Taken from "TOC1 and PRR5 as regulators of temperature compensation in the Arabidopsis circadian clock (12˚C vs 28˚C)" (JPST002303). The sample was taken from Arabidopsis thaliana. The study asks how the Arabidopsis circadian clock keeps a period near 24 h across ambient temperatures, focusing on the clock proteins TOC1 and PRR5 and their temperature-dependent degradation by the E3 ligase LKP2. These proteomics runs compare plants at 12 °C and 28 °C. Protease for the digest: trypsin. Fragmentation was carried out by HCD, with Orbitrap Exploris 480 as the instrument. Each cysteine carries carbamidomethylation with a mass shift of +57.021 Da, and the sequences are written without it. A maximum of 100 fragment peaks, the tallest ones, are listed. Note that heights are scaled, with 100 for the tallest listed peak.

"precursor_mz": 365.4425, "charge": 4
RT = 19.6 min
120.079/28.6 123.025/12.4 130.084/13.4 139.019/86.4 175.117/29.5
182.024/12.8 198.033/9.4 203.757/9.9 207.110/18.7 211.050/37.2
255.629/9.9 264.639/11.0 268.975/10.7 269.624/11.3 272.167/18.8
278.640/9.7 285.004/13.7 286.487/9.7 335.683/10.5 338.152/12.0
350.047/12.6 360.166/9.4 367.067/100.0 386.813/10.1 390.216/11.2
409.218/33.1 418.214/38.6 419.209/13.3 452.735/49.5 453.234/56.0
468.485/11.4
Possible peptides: {"RFNHSFGNARPR": "strong, 90%"}
Mods: none; Precursor mass error: +1.4 ppm; Share of listed intensity explained: 40%; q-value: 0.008; Order not fixed by the main ion series: R1-N3, G7-R10
Fragment assignments: y1 at 175.12; y2 at 272.17; y6^2 at 335.68; y7^2 at 409.22; y8^2 at 452.74; b3 at 418.21; b4-17^2 at 269.62; a3 at 390.22; F immonium at 120.08; y8^2 iso1 at 453.23